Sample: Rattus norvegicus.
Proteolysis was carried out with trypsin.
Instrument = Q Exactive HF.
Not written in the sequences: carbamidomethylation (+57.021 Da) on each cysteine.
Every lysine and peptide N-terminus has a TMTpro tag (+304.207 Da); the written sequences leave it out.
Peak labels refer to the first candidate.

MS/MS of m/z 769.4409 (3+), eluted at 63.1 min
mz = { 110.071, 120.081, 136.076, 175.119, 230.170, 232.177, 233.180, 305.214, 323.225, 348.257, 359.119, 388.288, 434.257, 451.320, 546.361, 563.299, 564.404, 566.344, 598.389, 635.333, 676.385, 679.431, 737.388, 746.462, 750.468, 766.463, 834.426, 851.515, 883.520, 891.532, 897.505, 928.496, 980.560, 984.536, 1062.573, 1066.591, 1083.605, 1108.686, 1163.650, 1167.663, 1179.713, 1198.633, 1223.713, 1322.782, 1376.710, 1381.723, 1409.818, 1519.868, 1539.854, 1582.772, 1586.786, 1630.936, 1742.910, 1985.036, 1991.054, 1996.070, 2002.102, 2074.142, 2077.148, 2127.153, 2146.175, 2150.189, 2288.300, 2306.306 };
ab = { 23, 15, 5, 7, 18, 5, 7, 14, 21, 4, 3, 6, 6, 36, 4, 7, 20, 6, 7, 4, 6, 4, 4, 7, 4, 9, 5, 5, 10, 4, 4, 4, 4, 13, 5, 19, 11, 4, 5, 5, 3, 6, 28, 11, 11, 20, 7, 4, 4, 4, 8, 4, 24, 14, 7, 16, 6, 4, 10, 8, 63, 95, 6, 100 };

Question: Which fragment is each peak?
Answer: 451.320 [y(1) +K], 564.404 [y(2) +L], 679.431 [y(3) +D], 766.463 [y(4) +S], 897.505 [y(5) +M], 984.536 [y(6) +S], 1083.605 [y(7) +V], 1198.633 [y(8) +D], 1630.936 [y(9) +K], 434.257 [b(1) +E], 563.299 [b(2) +E], 676.385 [b(3) +I], 1108.686 [b(4) +K], 1223.713 [b(5) +D], 1322.782 [b(6) +V], 1409.818 [b(7) +S], 1742.910 [b(10) +MSD], 928.496 [b(11)++ +L], 2306.306 [parent], 305.214 [whole tag]

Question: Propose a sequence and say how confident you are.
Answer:
1) EEIKDVSMSDLK (prob. 0.99)

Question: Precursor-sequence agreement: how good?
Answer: Theoretical m/z 769.4413; mass error -0.5 ppm.